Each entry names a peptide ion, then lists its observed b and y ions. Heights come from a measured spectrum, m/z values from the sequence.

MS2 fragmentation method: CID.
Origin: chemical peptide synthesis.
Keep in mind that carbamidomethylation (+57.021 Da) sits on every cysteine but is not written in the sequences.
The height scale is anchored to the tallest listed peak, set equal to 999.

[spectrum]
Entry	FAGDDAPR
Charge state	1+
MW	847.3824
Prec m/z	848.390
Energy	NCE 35
# Product m/z,RA,assignment
343.2088,999,y3
458.2358,729,y4
272.1717,90,y2
577.2253,60,b6
630.2842,60,y6
391.1612,30,b4
573.2627,30,y5
701.3213,30,y7
506.1881,10,b5

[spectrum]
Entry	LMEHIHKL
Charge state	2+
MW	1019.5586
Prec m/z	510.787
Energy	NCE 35
# Product m/z,RA,assignment
445.2393,999,b7^2
454.2446,519,y7^2
761.3763,200,b6
776.4413,170,y6
397.2558,150,y3
388.7243,140,y6^2
260.1969,130,y2
647.3987,130,y5
624.3174,110,b5
245.1318,70,b2
374.1744,40,b3
907.4818,40,y7
324.2030,20,y5^2
381.1918,20,b6^2
889.4713,10,b7

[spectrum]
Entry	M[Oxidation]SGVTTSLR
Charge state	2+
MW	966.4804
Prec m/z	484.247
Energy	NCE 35
# Product m/z,RA,assignment
577.3304,999,y5
733.4203,410,y7
391.1646,360,b4
235.0747,250,b2
676.3988,160,y6
375.2350,150,y3
292.0962,120,b3
820.4523,70,y8
175.1190,60,y1
288.2030,40,y2
289.1689,30,y5^2
492.2122,20,b5
593.2599,20,b6
793.3760,10,b8

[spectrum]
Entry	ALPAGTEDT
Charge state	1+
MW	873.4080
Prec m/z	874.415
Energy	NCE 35
# Product m/z,RA,assignment
690.2941,999,y7
755.3570,190,b8
640.3301,70,b7
511.2875,30,b6
522.2042,10,y5